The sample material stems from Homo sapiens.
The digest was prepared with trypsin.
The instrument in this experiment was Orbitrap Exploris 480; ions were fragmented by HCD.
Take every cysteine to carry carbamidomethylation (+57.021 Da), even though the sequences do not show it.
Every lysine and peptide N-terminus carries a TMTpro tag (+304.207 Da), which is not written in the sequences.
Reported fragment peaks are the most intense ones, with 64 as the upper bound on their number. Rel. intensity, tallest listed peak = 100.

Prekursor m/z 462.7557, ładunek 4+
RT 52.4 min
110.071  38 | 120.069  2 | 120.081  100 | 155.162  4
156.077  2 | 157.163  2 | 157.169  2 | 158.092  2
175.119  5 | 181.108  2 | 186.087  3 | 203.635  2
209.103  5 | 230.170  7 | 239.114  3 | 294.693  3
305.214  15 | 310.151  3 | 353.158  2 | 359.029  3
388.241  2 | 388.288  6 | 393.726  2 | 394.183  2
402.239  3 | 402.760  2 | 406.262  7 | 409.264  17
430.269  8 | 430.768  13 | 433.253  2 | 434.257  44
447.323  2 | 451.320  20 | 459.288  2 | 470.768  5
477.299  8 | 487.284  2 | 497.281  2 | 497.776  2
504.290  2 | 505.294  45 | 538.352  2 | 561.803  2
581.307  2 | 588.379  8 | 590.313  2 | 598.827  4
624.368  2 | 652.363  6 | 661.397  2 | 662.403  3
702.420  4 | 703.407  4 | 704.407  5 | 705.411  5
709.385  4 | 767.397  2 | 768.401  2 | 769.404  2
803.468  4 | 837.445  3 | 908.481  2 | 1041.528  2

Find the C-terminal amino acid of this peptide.
K, that is, lysine.

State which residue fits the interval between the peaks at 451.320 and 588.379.
A difference of 137.059 is observed; it matches histidine (H), residue mass 137.059.

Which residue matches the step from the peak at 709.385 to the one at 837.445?
Taking the difference yields 128.060, in agreement with glutamine (Q), residue mass 128.059.

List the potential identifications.
EAFGQAHTNHK
Est. probability: 99%

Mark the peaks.
y1+ at 451.320, y2+ at 588.379, y2++ at 294.693, y3+ at 702.420, y4+ at 803.468, y4++ at 402.239, y5++ at 470.768, y8++ at 598.827, b1+ at 434.257, b2+ at 505.294, b3+ at 652.363, b4+ at 709.385, b5+ at 837.445, b6+ at 908.481, y4-NH3++ at 393.726, y6-H2O++ at 497.281, y6-NH3++ at 497.776, y7-NH3++ at 561.803, y8-NH3++ at 590.313, b2-H2O+ at 487.284, a1+ at 406.262, a2+ at 477.299, a3+ at 624.368, GQ-CO internal at 158.092, AH-CO internal at 181.108, GQ internal at 186.087, AH internal at 209.103, HT internal at 239.114, AHT internal at 310.151, HTN internal at 353.158, GQAH internal at 394.183, immonium H at 110.071, immonium F at 120.081, tag ion at 305.214

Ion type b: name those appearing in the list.
b1, b2, b3, b4, b5 and b6.

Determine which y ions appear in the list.
y1, y2, y3, y4, y5 and y8.